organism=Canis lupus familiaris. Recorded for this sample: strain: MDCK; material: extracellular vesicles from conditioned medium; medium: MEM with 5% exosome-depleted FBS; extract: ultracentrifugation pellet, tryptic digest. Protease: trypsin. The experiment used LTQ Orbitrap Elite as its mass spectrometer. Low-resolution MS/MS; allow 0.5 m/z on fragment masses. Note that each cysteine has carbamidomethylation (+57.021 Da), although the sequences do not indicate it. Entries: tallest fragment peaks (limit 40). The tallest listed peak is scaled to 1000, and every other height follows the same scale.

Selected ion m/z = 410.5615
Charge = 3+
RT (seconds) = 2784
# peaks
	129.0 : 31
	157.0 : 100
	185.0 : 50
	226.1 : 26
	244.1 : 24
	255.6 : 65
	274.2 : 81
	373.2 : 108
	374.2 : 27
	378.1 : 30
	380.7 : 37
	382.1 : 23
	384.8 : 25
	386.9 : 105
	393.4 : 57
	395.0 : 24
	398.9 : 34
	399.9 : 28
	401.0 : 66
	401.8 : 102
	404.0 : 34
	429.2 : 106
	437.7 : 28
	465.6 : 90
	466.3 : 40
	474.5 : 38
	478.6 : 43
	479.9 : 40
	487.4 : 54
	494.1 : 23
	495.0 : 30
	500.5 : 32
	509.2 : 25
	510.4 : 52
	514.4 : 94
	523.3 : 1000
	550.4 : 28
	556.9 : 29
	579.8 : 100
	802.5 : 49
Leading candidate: ALDKYEHVVR, probability 99%
Mods: none; Elemental formula: C55H88N16O16; Calculated mass: 1228.6564 Da; Measured neutral mass: 1228.663 Da; Order taken from the database: Y5-E6, V9-R10
Fragment matches: 274.2 -> y2+ +VR; 373.2 -> y3+ +V; 510.4 -> y4+ +H; 255.6 -> y4++; 802.5 -> y6+ +YE; 401.8 -> y6++; 465.6 -> y7++ +K; 523.3 -> y8++ +D; 579.8 -> y9++ +L; 386.9 -> y9+++; 429.2 -> b7++; 514.4 -> y8-H2O++; 157.0 -> y1-H2O+ or a2+; 374.2 -> y3+ iso1